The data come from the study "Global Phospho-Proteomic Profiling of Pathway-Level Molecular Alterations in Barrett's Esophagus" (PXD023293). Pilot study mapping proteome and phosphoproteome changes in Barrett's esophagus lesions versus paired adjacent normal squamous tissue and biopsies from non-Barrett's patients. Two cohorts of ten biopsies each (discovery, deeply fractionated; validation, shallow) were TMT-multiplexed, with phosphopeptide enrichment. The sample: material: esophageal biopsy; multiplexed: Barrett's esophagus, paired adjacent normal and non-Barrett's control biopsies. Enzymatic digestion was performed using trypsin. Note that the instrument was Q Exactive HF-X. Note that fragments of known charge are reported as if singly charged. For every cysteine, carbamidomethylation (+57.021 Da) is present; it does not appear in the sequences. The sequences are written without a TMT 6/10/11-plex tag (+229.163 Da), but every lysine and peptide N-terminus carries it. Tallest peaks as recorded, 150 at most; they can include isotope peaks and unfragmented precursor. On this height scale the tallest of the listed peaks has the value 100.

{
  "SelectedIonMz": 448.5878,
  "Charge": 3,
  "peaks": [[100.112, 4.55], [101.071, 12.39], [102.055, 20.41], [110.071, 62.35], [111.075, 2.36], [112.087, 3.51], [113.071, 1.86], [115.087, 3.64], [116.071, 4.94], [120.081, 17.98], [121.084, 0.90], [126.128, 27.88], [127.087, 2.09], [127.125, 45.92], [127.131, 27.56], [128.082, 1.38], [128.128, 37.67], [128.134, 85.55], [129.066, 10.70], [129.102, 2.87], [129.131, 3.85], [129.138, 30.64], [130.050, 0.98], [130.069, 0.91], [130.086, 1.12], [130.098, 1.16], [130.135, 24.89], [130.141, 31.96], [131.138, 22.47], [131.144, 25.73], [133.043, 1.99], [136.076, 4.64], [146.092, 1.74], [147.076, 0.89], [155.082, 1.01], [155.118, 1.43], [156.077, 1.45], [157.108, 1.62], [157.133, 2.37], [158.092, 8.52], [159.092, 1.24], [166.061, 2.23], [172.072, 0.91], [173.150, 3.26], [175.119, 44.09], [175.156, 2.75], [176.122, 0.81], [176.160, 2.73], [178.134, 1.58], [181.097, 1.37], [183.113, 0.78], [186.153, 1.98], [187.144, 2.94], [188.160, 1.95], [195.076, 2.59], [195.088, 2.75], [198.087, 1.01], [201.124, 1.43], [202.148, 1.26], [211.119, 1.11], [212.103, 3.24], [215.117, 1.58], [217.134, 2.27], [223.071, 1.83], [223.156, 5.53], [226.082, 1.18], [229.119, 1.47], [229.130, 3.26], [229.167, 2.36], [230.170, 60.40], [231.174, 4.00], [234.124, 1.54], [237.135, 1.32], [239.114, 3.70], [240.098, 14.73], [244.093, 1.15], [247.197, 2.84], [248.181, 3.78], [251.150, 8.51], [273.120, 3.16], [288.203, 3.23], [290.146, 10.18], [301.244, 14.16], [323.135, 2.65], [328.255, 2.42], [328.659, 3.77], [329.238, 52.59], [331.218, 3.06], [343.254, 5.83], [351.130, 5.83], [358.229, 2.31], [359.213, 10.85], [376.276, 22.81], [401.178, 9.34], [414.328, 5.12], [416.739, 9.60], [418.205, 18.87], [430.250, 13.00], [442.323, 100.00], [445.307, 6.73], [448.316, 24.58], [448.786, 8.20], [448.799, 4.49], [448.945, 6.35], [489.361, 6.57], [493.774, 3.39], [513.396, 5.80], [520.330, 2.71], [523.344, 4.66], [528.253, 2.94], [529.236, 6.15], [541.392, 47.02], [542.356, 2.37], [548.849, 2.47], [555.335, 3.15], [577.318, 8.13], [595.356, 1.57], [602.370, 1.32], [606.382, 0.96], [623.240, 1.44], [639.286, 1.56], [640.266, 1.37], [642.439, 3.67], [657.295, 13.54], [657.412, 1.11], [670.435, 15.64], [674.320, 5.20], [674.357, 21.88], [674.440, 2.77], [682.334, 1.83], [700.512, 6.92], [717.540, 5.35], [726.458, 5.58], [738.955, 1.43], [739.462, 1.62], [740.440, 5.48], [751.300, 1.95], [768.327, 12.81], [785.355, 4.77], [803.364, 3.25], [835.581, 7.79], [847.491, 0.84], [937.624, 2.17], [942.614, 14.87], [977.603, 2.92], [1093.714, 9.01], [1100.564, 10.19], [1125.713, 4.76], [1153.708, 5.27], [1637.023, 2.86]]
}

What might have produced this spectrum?
VLVEQQQDR
Probability: 99%

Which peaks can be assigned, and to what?
101.071: imm. Q | 102.055: imm. E | 112.087: imm. R-NH3 | 126.128: reporter ion | 127.125: reporter ion | 127.131: reporter ion | 128.128: reporter ion | 128.134: reporter ion | 129.131: reporter ion | 129.138: reporter ion | 130.135: reporter ion | 130.141: reporter ion | 131.138: reporter ion | 131.144: reporter ion | 157.108: y1-H2O | 158.092: y1-NH3 | 175.119: y1 | 176.122: y1 isotope | 201.124: int VE-CO | 229.119: int VE | 230.170: tag ion | 231.174: tag ion isotope | 244.093: int QD | 273.120: y2-NH3 | 290.146: y2 | 301.244: a1 | 328.659: y5-H2O 2+ | 329.238: b1 | 401.178: y3-NH3 | 414.328: a2 | 418.205: y3 | 442.323: b2 | 513.396: a3 | 528.253: y4-H2O | 529.236: y4-NH3 | 541.392: b3 | 642.439: a4 | 657.295: y5-NH3 | 670.435: b4 | 674.320: y5 | 785.355: y6-H2O | 803.364: y6

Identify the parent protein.
Protein DDI1 homolog 2 (DDI2, Q5TDH0), residues 174 to 182.

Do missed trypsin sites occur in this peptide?
No missed sites.

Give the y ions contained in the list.
y1, y2, y3, y5 and y6.